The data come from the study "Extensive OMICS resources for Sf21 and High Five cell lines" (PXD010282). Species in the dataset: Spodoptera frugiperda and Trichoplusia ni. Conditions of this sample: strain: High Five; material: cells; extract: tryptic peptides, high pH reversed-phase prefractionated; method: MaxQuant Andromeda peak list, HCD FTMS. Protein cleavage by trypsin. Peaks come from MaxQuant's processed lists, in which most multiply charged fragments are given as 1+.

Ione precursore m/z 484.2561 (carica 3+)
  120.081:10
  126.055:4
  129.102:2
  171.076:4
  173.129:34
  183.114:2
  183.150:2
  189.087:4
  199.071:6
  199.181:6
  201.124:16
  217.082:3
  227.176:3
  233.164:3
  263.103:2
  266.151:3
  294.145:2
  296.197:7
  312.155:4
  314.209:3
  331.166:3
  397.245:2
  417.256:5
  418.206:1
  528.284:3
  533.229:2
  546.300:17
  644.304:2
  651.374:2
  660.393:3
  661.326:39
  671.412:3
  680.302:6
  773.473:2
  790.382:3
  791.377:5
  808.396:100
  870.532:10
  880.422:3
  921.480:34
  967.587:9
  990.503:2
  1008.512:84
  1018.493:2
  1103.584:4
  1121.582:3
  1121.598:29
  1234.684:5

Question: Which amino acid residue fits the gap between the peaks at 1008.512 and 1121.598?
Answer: The distance between the peaks is 113.086, which fits the residue mass of leucine or isoleucine (L/I), 113.084.

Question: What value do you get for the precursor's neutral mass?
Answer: (m/z − 1.00728) × 3 = 1449.746 Da.

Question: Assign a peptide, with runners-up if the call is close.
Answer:
1) ESLLSLFDENRK [confident, 99%]

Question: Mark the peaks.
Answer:
- y3, 417.26
- y4, 546.30
- y5, 661.33
- y5^2+, 331.17
- y6, 808.40
- y7, 921.48
- y8, 1008.51
- y9, 1121.60
- y10, 1234.68
- b2, 217.08
- y1-H2O, 129.10
- y4-H2O, 528.28
- y5-NH3, 644.30
- y6-H2O, 790.38
- y8-H2O, 990.50
- y9-H2O, 1103.58
- b2-H2O, 199.07
- b3-H2O, 312.16
- a2, 189.09
- internal SL-CO, 173.13
- internal SL-H2O, 183.11
- internal LL-CO, 199.18
- internal SL, 201.12
- internal LL, 227.18
- internal FD, 263.10
- internal SLL-H2O, 296.20
- internal SLL, 314.21
- imm F, 120.08

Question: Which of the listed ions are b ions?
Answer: b2.

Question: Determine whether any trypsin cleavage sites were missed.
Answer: 1, located after R11.